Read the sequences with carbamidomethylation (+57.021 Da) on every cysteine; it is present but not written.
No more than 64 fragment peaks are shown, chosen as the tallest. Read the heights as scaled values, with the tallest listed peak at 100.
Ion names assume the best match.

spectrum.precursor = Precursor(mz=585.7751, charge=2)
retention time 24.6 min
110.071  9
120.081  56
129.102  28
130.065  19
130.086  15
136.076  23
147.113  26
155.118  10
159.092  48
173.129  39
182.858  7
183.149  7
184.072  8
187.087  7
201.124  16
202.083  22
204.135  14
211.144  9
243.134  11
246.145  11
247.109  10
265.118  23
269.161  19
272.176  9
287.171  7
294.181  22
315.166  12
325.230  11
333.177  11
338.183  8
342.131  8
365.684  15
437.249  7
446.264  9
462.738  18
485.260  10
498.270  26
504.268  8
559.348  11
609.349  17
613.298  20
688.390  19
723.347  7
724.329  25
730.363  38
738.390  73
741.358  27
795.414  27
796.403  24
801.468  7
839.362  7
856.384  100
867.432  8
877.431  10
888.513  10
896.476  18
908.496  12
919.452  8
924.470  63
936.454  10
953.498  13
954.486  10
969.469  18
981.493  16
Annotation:
immonium F	120.08
y1-18	129.10
y1-17	130.09
y1	147.11
b3-18	184.07
b3	202.08
a4	287.17
y2	294.18
b4	315.17
y4	498.27
y5	613.30
y6-18	723.35
y6-17	724.33
y6	741.36
y7-17	839.36
y7	856.38
y8	969.47
Putative IDs:
- GGSLDQDGFFK (confidence 0.99)
Formula: C52H75N13O18
Precursor mass error: +0.3 ppm
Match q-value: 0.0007
Order taken from the database: G1-S3, G8-F9

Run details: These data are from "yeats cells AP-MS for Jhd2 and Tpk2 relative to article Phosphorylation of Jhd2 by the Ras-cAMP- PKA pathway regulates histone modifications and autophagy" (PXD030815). Sample organism: Saccharomyces cerevisiae. Recorded for this sample: material: affinity-purified protein complexes from cell lysate; medium: YPD rich medium; time: grown to OD600 1.0; extract: anti-FLAG or IgG bead affinity purification, on-bead trypsin digest. Enzyme used for proteolysis: trypsin. The peptide ions were fragmented by HCD; the mass spectrometer was Q Exactive HF.